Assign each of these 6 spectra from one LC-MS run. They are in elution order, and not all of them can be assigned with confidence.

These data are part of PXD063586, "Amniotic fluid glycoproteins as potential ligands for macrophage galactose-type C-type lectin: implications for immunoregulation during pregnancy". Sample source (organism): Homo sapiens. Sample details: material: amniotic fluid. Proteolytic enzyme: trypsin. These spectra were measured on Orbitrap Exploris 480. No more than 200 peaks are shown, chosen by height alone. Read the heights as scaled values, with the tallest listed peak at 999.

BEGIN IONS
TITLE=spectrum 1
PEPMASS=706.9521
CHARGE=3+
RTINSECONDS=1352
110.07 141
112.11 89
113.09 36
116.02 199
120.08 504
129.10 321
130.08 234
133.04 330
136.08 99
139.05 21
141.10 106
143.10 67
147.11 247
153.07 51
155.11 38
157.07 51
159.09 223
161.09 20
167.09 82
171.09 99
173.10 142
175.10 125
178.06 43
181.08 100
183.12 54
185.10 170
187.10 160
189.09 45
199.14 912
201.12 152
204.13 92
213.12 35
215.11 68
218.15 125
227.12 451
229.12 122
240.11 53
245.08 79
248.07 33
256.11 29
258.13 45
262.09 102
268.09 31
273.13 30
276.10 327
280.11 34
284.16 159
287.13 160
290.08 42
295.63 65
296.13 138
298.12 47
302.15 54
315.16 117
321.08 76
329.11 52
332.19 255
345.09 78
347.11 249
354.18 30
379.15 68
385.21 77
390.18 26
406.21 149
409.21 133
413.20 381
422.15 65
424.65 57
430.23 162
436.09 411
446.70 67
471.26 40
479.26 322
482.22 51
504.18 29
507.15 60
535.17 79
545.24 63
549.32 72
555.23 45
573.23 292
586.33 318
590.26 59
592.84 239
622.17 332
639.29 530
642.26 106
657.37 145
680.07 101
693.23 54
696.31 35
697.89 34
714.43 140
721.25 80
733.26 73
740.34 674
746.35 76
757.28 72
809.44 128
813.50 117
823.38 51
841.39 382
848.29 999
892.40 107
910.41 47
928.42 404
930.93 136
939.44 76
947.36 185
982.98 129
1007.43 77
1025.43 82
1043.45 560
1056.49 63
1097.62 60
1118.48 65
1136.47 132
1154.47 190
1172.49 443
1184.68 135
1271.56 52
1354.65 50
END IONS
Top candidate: [Delta:H(2)C(2)]-SLGEC[Carbamidomethyl]C[Carbamidomethyl]DVEDSTTC[Carbamidomethyl]FNAK (prob. 80%)
Matched peaks: 147.11: y1; 218.15: y2; 479.26: y4; 639.29: y5; 740.34: y6; 841.39: y7; 928.42: y8; 1043.45: y9; 1172.49: y10; 1271.56: y11; 284.16: b3; 413.20: b4; 573.23: b5; 733.26: b6; 848.29: b7; 947.36: b8; 823.38: y7-H2O; 910.41: y8-H2O; 1025.43: y9-H2O; 1154.47: y10-H2O; 385.21: a4; 545.24: a5; 422.15: int(C[Carbamidomethyl]FN); 436.09: int(C[Carbamidomethyl]C[Carbamidomethyl]D); 504.18: int(C[Carbamidomethyl]DVE); 535.17: int(C[Carbamidomethyl]C[Carbamidomethyl]DV); 120.08: immonium F; 133.04: immonium C(cam)

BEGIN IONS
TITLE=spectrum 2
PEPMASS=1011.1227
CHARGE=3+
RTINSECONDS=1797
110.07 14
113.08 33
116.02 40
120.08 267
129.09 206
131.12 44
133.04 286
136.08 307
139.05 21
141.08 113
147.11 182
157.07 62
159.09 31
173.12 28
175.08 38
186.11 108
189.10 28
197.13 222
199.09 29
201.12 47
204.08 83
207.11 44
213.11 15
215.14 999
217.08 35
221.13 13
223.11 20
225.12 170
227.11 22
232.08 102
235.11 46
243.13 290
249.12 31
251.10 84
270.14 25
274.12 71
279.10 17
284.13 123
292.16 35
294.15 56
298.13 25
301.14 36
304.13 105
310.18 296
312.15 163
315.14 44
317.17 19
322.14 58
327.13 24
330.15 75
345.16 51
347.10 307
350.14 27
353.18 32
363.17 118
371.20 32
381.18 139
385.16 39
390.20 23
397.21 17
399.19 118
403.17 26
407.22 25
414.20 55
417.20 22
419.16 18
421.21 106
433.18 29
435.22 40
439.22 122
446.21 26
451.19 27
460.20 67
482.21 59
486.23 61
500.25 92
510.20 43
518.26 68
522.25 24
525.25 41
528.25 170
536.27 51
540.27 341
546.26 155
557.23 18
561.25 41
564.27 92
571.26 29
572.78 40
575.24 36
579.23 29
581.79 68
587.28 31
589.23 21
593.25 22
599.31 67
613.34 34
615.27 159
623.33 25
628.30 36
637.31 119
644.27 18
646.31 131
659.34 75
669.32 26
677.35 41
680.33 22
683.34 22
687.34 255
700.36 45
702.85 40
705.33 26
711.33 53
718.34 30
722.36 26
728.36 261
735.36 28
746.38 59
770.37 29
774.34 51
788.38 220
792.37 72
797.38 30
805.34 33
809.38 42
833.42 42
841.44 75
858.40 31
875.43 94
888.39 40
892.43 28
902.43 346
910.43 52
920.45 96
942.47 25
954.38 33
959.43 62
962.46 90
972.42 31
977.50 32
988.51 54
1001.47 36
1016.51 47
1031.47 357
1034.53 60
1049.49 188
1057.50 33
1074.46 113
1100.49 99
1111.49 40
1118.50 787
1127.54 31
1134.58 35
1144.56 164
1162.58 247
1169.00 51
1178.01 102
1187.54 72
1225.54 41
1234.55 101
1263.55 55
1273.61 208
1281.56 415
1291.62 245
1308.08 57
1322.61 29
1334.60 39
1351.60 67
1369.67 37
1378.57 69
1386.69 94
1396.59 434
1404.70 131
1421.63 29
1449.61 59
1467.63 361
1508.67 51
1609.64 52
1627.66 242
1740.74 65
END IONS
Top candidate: ELSSFIDK[Carbamidomethyl]GQELC[Carbamidomethyl]ADYSENTFTEYK (prob. 70%)
Matched peaks: 310.18: y2; 439.22: y3; 540.27: y4; 687.34: y5; 788.38: y6; 902.43: y7; 1031.47: y8; 1118.50: y9; 1281.56: y10; 1396.59: y11; 1467.63: y12; 1627.66: y13; 1740.74: y14; 1178.01: y19++; 1234.55: y20++; 1308.08: y21++; 1351.60: y22++; 243.13: b2; 417.20: b4; 564.27: b5; 677.35: b6; 792.37: b7; 977.50: b8; 1162.58: b10; 581.79: b10++; 1291.62: b11; 646.31: b11++; 1404.70: b12; 702.85: b12++; 421.21: y3-H2O; 669.32: y5-H2O; 770.37: y6-H2O; 1100.49: y9-H2O; 1263.55: y10-H2O; 1378.57: y11-H2O; 1449.61: y12-H2O; 1609.64: y13-H2O; 1111.49: y18-H2O++; 1169.00: y19-H2O++; 1225.54: y20-H2O++; 225.12: b2-H2O; 312.15: b3-H2O; 399.19: b4-H2O; 546.26: b5-H2O; 659.34: b6-H2O; 1016.51: b9-H2O; 1144.56: b10-H2O; 572.78: b10-H2O++; 1273.61: b11-H2O; 637.31: b11-H2O++; 1386.69: b12-H2O; 809.38: b14-H2O++; 215.14: a2; 536.27: a5; 1134.58: a10; 207.11: int(SF-CO); 217.08: int(SE); 221.13: int(TF-CO); 223.11: int(YS-CO); 235.11: int(SF); 249.12: int(TF); 251.10: int(YS); 274.12: int(LC[Carbamidomethyl]); 279.10: int(DY); 304.13: int(SSF-H2O); 322.14: int(SSF); 347.10: int(C[Carbamidomethyl]AD); 363.17: int(NTF); 371.20: int(QEL); 385.16: int(ELC[Carbamidomethyl]-H2O); 403.17: int(ELC[Carbamidomethyl]); 435.22: int(LSSF); 486.23: int(DK[Carbamidomethyl]GQ); 500.25: int(K[Carbamidomethyl]GQE); 120.08: immonium F; 133.04: immonium C(cam); 136.08: immonium Y

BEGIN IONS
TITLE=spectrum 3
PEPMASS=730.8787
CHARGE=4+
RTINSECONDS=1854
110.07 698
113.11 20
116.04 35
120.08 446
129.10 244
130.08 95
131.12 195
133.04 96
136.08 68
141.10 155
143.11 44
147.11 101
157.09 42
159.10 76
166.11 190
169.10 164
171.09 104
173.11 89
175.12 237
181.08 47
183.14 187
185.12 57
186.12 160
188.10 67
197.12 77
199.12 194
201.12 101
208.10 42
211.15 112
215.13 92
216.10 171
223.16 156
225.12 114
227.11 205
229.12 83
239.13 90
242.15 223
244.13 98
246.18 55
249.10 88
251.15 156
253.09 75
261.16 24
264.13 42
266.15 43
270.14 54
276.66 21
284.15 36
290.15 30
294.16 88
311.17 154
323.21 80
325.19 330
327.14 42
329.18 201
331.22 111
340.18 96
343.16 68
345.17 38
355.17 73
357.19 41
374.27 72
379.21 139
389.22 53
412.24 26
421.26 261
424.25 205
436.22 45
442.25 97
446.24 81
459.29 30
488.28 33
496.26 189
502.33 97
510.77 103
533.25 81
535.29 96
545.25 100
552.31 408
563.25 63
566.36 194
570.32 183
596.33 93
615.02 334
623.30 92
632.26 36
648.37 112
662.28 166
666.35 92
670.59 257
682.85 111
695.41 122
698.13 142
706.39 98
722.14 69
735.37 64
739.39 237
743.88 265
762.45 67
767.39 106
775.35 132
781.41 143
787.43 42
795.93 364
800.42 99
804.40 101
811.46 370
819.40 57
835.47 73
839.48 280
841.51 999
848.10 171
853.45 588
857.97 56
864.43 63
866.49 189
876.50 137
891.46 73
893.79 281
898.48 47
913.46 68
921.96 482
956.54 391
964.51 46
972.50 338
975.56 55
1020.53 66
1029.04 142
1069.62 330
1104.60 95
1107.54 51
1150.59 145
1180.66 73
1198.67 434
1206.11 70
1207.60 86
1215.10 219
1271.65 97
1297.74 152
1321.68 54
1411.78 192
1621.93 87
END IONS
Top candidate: LQHLENELTHDIITK[Carbamidomethyl]FLENEDRR (prob. 40%) or LQHLENELTHDIITKFLE[Carbamidomethyl]NEDRR (prob. 10%) or LQHLENELTHDIITKFLENE[Carbamidomethyl]DRR (prob. 10%) or LQHLENELTHDIITKFLENED[Carbamidomethyl]RR (prob. 10%)
The peaks do not settle the modification site.
Matched peaks, taking the likeliest candidate: 175.12: y1; 331.22: y2; 345.17: y5++; 682.85: y10++; 739.39: y11++; 795.93: y12++; 853.45: y13++; 972.50: y15++; 1029.04: y16++; 1150.59: y18++; 767.39: y18+++; 1215.10: y19++; 1271.65: y20++; 848.10: y20+++; 893.79: y21+++; 670.59: y21++++; 242.15: b2; 379.21: b3; 311.17: b5++; 735.37: b6; 864.43: b7; 787.43: y12-NH3++; 1020.53: y16-NH3++; 1206.11: y19-H2O++; 225.12: b2-NH3; 110.07: immonium H; 120.08: immonium F

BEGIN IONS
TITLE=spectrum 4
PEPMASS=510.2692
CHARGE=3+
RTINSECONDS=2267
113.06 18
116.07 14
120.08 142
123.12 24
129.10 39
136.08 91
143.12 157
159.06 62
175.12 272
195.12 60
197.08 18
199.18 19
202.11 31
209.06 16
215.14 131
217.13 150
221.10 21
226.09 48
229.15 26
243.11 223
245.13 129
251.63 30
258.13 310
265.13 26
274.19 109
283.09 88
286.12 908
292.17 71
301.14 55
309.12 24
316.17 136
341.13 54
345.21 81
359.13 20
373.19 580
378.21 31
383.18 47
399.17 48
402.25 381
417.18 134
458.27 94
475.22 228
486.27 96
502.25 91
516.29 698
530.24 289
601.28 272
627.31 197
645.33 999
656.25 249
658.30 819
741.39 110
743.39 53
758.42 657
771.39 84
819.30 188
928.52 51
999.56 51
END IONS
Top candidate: [Delta:H(2)C(2)]-VC[Carbamidomethyl]PFAGILENGAVR (prob. 90%)
Matched peaks: 175.12: y1; 274.19: y2; 402.25: y4; 516.29: y5; 645.33: y6; 758.42: y7; 928.52: y9; 999.56: y10; 286.12: b2; 383.18: b3; 530.24: b4; 601.28: b5; 658.30: b6; 771.39: b7; 741.39: y7-NH3; 258.13: a2; 502.25: a4; 743.39: a7; 316.17: int(PFA); 373.19: int(PFAG); 486.27: int(PFAGI); 120.08: immonium F

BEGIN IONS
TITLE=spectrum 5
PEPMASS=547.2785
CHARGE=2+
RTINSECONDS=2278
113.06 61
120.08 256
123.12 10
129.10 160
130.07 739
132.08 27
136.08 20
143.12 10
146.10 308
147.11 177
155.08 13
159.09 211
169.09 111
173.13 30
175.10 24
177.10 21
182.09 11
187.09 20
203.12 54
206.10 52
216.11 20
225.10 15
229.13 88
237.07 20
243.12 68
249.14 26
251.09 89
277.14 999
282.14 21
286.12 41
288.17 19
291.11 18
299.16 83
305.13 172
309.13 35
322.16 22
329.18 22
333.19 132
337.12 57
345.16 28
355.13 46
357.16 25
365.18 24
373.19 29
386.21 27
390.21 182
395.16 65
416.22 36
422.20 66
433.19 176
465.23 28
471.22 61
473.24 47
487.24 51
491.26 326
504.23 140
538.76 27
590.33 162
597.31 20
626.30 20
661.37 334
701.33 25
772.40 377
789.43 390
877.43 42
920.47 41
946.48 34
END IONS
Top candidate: [Delta:H(2)C(2)]-FMQAVTGWK (prob. 90%)
Matched peaks: 147.11: y1; 333.19: y2; 390.21: y3; 491.26: y4; 590.33: y5; 661.37: y6; 789.43: y7; 920.47: y8; 305.13: b2; 433.19: b3; 504.23: b4; 129.10: y1-H2O; 373.19: y3-NH3; 772.40: y7-NH3; 386.21: y7-H2O++; 146.10: a1; 277.14: a2; 538.76: precursor-NH3++; 329.18: int(AVTG); 120.08: immonium F; 159.09: immonium W

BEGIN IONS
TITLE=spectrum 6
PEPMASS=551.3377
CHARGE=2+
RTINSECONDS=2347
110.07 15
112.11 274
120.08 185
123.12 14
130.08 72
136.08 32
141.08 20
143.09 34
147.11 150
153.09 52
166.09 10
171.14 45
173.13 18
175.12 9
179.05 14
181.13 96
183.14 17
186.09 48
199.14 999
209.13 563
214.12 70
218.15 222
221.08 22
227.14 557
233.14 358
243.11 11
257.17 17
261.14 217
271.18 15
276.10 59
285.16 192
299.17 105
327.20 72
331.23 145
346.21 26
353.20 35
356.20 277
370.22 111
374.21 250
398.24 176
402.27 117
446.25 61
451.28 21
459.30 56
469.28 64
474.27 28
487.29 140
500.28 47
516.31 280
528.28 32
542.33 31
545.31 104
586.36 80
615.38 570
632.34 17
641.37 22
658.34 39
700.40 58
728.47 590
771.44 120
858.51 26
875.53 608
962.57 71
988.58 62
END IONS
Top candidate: [Delta:H(2)C(2)]-LSFLVNALAK (prob. 85%)
Matched peaks: 147.11: y1; 218.15: y2; 331.23: y3; 402.27: y4; 516.31: y5; 615.38: y6; 728.47: y7; 875.53: y8; 962.57: y9; 227.14: b2; 374.21: b3; 487.29: b4; 586.36: b5; 700.40: b6; 771.44: b7; 858.51: y8-NH3; 209.13: b2-H2O; 356.20: b3-H2O; 469.28: b4-H2O; 112.11: a1; 199.14: a2; 346.21: a3; 459.30: a4; 542.33: precursor-H2O++; 186.09: int(NA); 214.12: int(VN); 299.17: int(NAL); 398.24: int(LVNA); 474.27: int(FLVN); 120.08: immonium F